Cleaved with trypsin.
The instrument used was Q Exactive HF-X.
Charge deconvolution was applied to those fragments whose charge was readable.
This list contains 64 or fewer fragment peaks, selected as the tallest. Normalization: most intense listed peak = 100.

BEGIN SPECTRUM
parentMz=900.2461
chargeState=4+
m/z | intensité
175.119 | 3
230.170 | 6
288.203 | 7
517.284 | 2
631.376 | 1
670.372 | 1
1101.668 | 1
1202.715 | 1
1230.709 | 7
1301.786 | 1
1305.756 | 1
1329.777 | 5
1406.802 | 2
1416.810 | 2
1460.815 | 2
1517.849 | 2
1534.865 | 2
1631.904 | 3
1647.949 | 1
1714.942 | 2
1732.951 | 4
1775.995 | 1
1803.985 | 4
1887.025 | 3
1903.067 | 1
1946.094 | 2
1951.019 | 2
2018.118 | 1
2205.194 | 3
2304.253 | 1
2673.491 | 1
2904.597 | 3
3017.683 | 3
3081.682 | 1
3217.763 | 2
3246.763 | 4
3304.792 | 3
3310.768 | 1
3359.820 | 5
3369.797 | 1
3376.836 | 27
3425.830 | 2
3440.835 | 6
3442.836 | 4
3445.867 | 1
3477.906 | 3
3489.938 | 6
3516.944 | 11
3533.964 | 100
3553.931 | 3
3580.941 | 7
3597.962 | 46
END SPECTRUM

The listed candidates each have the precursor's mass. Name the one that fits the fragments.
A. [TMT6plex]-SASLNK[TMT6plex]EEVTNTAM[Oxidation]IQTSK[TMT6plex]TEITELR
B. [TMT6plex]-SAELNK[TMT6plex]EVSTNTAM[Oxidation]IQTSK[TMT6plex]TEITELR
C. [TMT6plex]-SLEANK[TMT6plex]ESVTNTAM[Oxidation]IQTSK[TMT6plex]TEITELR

(B)
Tally of matched b and y ions: 14 for A, 19 for B and 16 for C.

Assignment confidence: 0.99
Ion assignments: 175.119 y1, 288.203 y2, 631.376 y5, 1305.756 y9, 1406.802 y10, 1534.865 y11, 1647.949 y12, 3081.682 y23, 517.284 b3, 1101.668 b6, 1230.709 b7, 1329.777 b8, 1416.810 b9, 1517.849 b10, 1631.904 b11, 1732.951 b12, 1803.985 b13, 1951.019 b14, 3310.768 b24, 1903.067 y15-CH4SO, 2205.194 y18-CH4SO, 2304.253 y19-CH4SO, 2904.597 y22-CH4SO, 3017.683 y23-CH4SO, 3217.763 y25-CH4SO, 1714.942 b12-H2O, 1887.025 b14-CH4SO, 2673.491 b19-CH4SO, 3246.763 b24-CH4SO, 1202.715 a7, 1301.786 a8, 1775.995 a13, 3597.962 prec, 230.170 intact tag